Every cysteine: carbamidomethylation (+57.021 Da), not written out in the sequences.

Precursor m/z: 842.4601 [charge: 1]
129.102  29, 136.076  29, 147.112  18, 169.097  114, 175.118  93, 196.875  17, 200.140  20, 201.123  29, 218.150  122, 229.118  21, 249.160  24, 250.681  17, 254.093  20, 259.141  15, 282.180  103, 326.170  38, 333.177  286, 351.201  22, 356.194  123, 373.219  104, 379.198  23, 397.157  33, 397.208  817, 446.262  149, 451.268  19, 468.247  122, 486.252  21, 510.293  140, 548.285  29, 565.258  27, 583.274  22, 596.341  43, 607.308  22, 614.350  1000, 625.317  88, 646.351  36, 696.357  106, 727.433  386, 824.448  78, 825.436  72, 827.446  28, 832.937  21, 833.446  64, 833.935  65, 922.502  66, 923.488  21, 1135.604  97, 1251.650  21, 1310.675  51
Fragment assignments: 147.112 is y1, 218.150 is y2, 333.177 is y3, 446.262 is y4, 614.350 is y6, 727.433 is y7, 229.118 is b2, 326.170 is b3, 397.208 is b4, 510.293 is b5, 625.317 is b6, 696.357 is b7, 129.102 is y1-H2O, 200.140 is y2-H2O, 596.341 is y6-H2O, 379.198 is b4-H2O, 607.308 is b6-H2O, 201.123 is a2, 824.448 is p-H2O, 825.436 is p-NH3, 169.097 is internal-PA, 282.180 is internal-LPA, 468.247 is internal-PALDA
Match: DLPALDAK
Probability correct: 99%
Formula: C37H63N9O13; Matched intensity: 78%; Cleavages seen: 7 of 7; Precursor neutral mass: 841.453 Da; Stretches of unproven order: none

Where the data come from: Sample organism: Nematostella vectensis. Proteins were cut into peptides with trypsin. Recorded on Q Exactive. Fragment m/z values are singly charged equivalents where a charge could be assigned, and as recorded otherwise.